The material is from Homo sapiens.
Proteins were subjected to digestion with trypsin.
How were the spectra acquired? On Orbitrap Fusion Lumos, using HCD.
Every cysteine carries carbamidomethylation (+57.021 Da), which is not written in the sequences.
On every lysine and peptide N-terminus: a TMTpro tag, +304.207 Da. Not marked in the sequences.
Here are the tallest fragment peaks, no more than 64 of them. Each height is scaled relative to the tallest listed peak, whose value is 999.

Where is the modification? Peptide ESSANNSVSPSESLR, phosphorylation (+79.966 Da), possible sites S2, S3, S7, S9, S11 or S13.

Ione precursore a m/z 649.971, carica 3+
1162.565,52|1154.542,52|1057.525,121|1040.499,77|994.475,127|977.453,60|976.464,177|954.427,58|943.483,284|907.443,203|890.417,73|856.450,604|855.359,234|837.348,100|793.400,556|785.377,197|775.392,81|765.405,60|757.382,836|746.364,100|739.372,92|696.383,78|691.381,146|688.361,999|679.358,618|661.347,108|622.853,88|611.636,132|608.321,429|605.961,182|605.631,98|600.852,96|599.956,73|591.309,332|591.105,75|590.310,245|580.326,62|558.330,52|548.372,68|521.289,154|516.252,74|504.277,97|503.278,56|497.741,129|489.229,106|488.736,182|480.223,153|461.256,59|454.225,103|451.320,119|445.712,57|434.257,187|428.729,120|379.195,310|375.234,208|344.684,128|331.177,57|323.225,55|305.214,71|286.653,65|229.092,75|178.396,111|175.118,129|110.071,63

S9 accounts for y7 at 855.359, y8 at 954.427 and b7 at 994.475, which S7 cannot do. What is seen for y6^2 at 344.684, y5 at 591.309 and y6 at 688.361 fits S9 and does not fit S11. The modification must be on S9, not on S13, to fit y3 at 375.234, y5 at 591.309 and y6 at 688.361. ESSANNSVS(+79.97)PSESLR, modified at S9.

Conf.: confident
Peak annotations: {"y1": 175.118, "internal NN": 229.092, "tag ion": 305.214, "y6^2": 344.684, "y3": 375.234, "y7-H3PO4^2": 379.195, "y8-H3PO4^2": 428.729, "b1": 434.257, "b2-H2O": 503.278, "y4": 504.277, "b2": 521.289, "a3": 580.326, "b3-H2O": 590.310, "y5": 591.309, "b3": 608.321, "b4-H2O": 661.347, "b4": 679.358, "y6": 688.361, "y7-H3PO4": 757.382, "a5": 765.405, "b5-H2O": 775.392, "b5": 793.400, "y7-H2O": 837.348, "y7": 855.359, "y8-H3PO4": 856.450, "b6-NH3": 890.417, "b6": 907.443, "y9-H3PO4": 943.483, "y8": 954.427, "b7-H2O": 976.464, "b7-NH3": 977.453, "b7": 994.475, "y10-H3PO4": 1057.525, "b9-H3PO4": 1162.565}